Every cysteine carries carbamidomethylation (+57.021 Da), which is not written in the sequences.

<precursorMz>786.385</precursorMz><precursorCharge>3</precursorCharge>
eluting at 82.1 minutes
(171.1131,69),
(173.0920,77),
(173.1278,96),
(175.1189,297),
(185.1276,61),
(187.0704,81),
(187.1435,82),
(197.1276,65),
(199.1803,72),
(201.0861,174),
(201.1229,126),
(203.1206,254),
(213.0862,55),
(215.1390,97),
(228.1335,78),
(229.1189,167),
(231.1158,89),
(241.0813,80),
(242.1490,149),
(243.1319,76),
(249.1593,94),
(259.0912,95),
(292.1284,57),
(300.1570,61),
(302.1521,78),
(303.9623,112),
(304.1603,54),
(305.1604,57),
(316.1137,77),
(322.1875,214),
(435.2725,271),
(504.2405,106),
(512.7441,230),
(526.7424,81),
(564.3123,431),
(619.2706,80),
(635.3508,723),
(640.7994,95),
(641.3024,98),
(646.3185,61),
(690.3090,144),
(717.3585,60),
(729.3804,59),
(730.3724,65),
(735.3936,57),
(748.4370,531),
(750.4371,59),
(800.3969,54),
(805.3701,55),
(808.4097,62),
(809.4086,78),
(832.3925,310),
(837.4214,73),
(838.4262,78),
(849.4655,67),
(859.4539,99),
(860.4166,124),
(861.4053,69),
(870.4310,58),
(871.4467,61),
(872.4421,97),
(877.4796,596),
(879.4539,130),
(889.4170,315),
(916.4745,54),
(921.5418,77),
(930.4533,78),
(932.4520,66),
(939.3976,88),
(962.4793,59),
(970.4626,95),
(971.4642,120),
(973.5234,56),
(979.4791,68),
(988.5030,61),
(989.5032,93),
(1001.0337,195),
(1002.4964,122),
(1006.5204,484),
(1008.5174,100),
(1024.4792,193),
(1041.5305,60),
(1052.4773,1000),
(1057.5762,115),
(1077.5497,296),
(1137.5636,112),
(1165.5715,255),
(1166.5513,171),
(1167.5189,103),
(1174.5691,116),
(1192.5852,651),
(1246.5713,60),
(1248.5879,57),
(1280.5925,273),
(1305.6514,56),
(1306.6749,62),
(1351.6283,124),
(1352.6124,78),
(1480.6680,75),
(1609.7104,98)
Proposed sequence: IFDRNADGYIDAEELAEIFR (confidence 99%)
Modified residues: none
Elemental formula: C105H157N27O35
Theoretical neutral mass: 2356.1335 Da
Backbone bonds with an ion: 14 of 19
From protein: Troponin C, skeletal muscle (Tnnc2, P20801)
Peak identities:
mz,ion
173.0920,internal AE-CO
175.1189,y(1)+
185.1276,internal LA
187.0704,internal AD
201.0861,internal AE
201.1229,internal ID-CO
215.1390,internal EL-CO
229.1189,internal ID
241.0813,internal EE-H2O
243.1319,internal EL
259.0912,internal EE
300.1570,internal IDA
305.1604,y(2)-NH3+
316.1137,internal DAE
322.1875,y(2)+
435.2725,y(3)+
526.7424,b(9)++
564.3123,y(4)+
635.3508,y(5)+
640.7994,b(11)++
641.3024,b(11)++ isotope
717.3585,b(6)+
748.4370,y(6)+
805.3701,b(14)++
832.3925,b(7)+
877.4796,y(7)+
889.4170,b(8)+
988.5030,y(8)-H2O+
989.5032,y(8)-NH3+
1006.5204,y(8)+
1024.4792,a(9)+
1052.4773,b(9)+
1077.5497,y(9)+
1137.5636,a(10)+
1165.5715,b(10)+
1174.5691,y(10)-H2O+
1192.5852,y(10)+
1280.5925,b(11)+
1351.6283,b(12)+
1480.6680,b(13)+
1609.7104,b(14)+

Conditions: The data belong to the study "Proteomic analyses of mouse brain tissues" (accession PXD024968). The sample was taken from Mus musculus. Enzymatic digestion was performed using trypsin. The measurements used Q Exactive HF as the mass spectrometer and HCD for fragmentation.